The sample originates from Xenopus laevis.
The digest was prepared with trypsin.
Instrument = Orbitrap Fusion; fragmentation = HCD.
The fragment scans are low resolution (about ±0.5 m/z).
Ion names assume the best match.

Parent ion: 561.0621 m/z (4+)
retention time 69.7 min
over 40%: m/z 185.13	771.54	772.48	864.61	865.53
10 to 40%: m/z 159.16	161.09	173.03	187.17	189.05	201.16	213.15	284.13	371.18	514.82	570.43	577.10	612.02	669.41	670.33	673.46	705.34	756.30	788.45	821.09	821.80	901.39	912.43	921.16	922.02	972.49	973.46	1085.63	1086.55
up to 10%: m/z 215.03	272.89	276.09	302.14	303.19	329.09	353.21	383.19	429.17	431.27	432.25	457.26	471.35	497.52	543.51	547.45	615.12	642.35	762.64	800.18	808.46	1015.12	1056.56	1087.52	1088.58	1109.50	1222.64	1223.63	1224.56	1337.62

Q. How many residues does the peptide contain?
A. Residues: 20.

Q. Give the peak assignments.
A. y3 +KQR at 431.27 | y4++ +I at 272.89 | y5 +E at 673.46 | y6 +D at 788.45 | y7 +L at 901.39 | y8 +A at 972.49 | y9 +L at 1085.63 | y9++ at 543.51 | y10 +H at 1222.64 | y10++ at 612.02 | y11 +D at 1337.62 | y11++ at 669.41 | y13++ +GF at 771.54 | y13+++ at 514.82 | y14++ +V at 821.09 | y15++ +S at 864.61 | y16++ +L at 921.16 | y18++ +ST at 1015.12 | b2 +VI at 213.15 | b4++ +ST at 201.16 | y13-H2O++ at 762.64 | b4-H2O at 383.19 | a2 at 185.13

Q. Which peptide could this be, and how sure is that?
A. VISTLSVGFDHLALDEIKQR
Est. probability: 99%
Runners-up: none

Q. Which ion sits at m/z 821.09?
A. The ion y14++ accounts for m/z 821.09: the last 14 residues (VGFDHLALDEIKQR), charge 2+.

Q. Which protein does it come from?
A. Glyoxylate reductase/hydroxypyruvate reductase (LOC398508, Q6NTT1), residues 92 to 111 (other genes whose proteins hold it: 2).